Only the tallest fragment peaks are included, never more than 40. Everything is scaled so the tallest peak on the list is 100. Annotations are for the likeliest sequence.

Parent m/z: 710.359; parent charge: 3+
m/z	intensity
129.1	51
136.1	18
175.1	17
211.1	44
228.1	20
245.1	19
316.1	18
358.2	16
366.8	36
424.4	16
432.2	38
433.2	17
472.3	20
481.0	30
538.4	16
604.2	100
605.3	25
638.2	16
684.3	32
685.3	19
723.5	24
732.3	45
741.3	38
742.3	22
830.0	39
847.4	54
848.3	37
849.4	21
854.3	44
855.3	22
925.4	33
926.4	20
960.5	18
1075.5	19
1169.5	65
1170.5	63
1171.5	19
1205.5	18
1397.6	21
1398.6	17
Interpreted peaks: 175.1 (y1), 228.1 (b2), 316.1 (y3-17), 366.8 (y7^2), 424.4 (y8^2), 432.2 (y4), 472.3 (b4), 481.0 (y9^2), 538.4 (y10^2), 604.2 (y6), 605.3 (y6+i), 638.2 (y12^2), 684.3 (b6), 723.5 (y14^2), 732.3 (y7), 741.3 (b7), 742.3 (b7+i), 847.4 (y8), 848.3 (y8+i), 854.3 (b8), 855.3 (b8+i), 925.4 (b9), 926.4 (b9+i), 960.5 (y9), 1075.5 (y10), 1169.5 (b11), 1397.6 (b13), 1398.6 (b13+i)
Peptide matches:
* ARPFPDGLAEDIDKGDVSAR [99%]
Mods: none
Formula: C91H145N27O32
Theoretical neutral mass: 2128.0549 Da
Intensity explained: 71%
Cleavages seen: 13 of 19
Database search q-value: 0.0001

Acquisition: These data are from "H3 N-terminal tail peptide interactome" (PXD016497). The sample material stems from Xenopus laevis. Experimental condition: material: egg extract; extract: biotinylated H3.3 N-terminal tail peptide pull-down, streptavidin beads. For digestion, trypsin was used. Instrument: Orbitrap Fusion; fragmentation: HCD. Fragment m/z values are accurate only to about 0.5.